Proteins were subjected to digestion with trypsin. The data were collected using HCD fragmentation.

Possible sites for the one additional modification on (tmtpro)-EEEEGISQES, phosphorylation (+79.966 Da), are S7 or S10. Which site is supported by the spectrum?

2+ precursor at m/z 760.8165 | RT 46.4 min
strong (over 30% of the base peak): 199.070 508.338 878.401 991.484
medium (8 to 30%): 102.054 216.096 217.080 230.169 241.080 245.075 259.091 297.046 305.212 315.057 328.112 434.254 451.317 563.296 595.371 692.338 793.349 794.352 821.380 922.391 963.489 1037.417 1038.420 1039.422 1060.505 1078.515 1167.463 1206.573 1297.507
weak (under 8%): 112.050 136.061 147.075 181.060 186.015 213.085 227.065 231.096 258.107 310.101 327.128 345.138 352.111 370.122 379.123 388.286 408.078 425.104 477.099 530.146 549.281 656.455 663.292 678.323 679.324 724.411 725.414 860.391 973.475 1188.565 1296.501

The modification resides on S10; written in full, (tmtpro)-EEEEGISQES(ph). Placement on S10 fits y_2+ at 315.057, b_7+ at 1078.515 and b_8+ at 1206.573; placement on S7 does not.

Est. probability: 99%
Matched peaks:
immonium E 102.054
y_1+ 186.015
int SQ 216.096
y_2-H3PO4+ 217.080
int EE-CO 231.096
int EE-H2O 241.080
int QE 258.107
int EE 259.091
y_2-H2O+ 297.046
whole tag 305.212
y_2+ 315.057
y_3-H3PO4+ 345.138
y_3-H2O+ 425.104
b_1+ 434.254
y_4+ 530.146
b_2+ 563.296
b_3+ 692.338
b_4+ 821.380
b_5-H2O+ 860.391
b_5+ 878.401
a_6+ 963.489
b_6-H2O+ 973.475
b_6+ 991.484
b_7-H2O+ 1060.505
b_7+ 1078.515
b_8-H2O+ 1188.565
b_8+ 1206.573